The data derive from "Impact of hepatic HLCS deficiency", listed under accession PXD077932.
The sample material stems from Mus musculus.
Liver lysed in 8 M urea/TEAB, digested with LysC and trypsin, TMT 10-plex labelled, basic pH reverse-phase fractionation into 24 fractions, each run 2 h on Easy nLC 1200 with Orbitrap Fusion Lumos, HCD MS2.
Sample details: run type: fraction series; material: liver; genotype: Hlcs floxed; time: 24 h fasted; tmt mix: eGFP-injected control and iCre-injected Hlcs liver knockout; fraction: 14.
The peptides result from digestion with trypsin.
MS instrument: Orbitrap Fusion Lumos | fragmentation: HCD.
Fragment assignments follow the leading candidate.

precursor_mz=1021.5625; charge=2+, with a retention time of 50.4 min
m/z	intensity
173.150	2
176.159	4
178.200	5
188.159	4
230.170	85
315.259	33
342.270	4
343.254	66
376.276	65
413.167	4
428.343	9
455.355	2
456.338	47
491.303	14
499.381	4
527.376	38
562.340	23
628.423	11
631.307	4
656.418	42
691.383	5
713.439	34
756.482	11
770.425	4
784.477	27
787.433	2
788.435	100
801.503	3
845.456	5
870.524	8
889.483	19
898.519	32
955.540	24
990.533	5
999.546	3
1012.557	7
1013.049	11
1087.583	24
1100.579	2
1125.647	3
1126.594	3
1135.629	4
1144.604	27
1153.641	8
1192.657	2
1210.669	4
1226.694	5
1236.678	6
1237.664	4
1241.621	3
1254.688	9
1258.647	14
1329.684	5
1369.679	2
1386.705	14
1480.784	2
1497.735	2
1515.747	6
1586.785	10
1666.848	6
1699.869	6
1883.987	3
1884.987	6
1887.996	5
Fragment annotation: 376.276 y1; 491.303 y2; 562.340 y3; 691.383 y4; 788.435 y5; 889.483 y6; 990.533 y7; 1087.583 y8; 1144.604 y9; 1258.647 y10; 1329.684 y11; 1386.705 y12; 1515.747 y13; 1586.785 y14; 1699.869 y15; 343.254 b1; 456.338 b2; 527.376 b3; 656.418 b4; 713.439 b5; 784.477 b6; 898.519 b7; 955.540 b8; 1153.641 b10; 1254.688 b11; 1480.784 b13; 1666.848 b15; 770.425 y5-18; 1126.594 y9-18; 1241.621 y10-17; 1369.679 y12-17; 1497.735 y13-18; 1135.629 b10-18; 1236.678 b11-18; 1237.664 b11-17; 315.259 a1; 428.343 a2; 499.381 a3; 628.423 a4; 756.482 a6; 870.524 a7; 1125.647 a10; 1226.694 a11; 1012.557 prec-18^2; 1013.049 prec-17^2; 413.167 internal PEAD; 230.170 intact tag
Ranked matches: {"[TMT6plex]-IIAEGANGPTTPEADK[TMT6plex]": 0.99}
Chemical formula: C83[13C]8H150N20[15N]2O30
Explained intensity: 94%
Organism: Mus musculus
Measured neutral mass: 2041.110 Da
Order not fixed by the main ion series: none